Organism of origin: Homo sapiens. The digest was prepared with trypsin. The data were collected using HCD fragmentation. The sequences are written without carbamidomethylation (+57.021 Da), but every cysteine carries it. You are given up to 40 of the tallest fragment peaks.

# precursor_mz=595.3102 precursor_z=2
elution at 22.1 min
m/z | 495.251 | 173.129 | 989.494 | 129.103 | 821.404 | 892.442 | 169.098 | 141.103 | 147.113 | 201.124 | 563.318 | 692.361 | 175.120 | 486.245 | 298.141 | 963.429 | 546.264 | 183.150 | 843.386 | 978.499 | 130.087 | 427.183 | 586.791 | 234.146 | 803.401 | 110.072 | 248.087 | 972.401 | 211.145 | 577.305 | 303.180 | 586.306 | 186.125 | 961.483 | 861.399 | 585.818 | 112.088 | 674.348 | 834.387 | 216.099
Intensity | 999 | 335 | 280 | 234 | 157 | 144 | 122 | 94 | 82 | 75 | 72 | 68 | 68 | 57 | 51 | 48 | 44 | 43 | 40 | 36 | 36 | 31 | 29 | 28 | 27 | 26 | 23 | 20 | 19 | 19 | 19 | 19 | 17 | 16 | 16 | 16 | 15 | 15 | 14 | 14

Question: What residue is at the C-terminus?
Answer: K = lysine.

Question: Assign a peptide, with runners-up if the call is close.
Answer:
1. SLPAEEGSSGKK (prob. 99%)

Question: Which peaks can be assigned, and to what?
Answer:
129.103 y1-H2O
130.087 y1-NH3
141.103 internal-PA-CO
147.113 y1
169.098 internal-PA
173.129 a2
183.150 internal-LP-CO
186.125 internal-GK
201.124 b2
211.145 internal-LP
298.141 internal-PAE
427.183 internal-PAEE
486.245 y10-H2O++
495.251 y10++
563.318 y6
586.306 parent-H2O++
586.791 parent-NH3++
674.348 y7-H2O
692.361 y7
803.401 y8-H2O
821.404 y8
892.442 y9
989.494 y10